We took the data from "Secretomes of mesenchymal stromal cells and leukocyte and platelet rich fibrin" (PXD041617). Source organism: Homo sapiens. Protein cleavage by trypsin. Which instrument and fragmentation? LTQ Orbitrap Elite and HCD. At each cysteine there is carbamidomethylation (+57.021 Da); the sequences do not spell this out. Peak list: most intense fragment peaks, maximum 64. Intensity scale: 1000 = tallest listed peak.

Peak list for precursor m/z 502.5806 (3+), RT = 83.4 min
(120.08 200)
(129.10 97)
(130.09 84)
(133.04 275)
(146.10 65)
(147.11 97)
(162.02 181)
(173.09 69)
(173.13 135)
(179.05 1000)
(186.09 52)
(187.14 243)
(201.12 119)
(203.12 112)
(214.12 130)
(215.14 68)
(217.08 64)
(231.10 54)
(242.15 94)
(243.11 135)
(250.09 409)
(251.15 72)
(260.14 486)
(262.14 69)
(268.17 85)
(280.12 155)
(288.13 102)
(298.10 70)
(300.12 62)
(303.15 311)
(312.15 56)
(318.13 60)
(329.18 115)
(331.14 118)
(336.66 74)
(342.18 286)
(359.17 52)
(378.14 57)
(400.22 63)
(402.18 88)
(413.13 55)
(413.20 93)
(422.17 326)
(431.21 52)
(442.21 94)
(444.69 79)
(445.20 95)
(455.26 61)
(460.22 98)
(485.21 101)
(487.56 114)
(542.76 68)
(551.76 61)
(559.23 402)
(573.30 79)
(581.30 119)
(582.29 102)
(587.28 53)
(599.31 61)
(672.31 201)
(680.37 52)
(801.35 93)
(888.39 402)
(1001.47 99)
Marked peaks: imm. C(cam) at 133.04; y1 at 179.05; b2 at 214.12; y2 at 250.09; TES-H2O internal at 300.12; TES internal at 318.13; SIQ internal at 329.18; b3 at 342.18; y3 at 378.14; SIQA internal at 400.22; b4 at 455.26; b6-H2O at 581.30; b6-NH3 at 582.29; b6 at 599.31; b7-H2O at 680.37
Ranked matches:
- VNQIGSVTESIQAC | 50%
- VNQIGSVTESLQAC | 50%
These differ only by I and L, which have the same mass.
Measured neutral mass: 1504.720 Da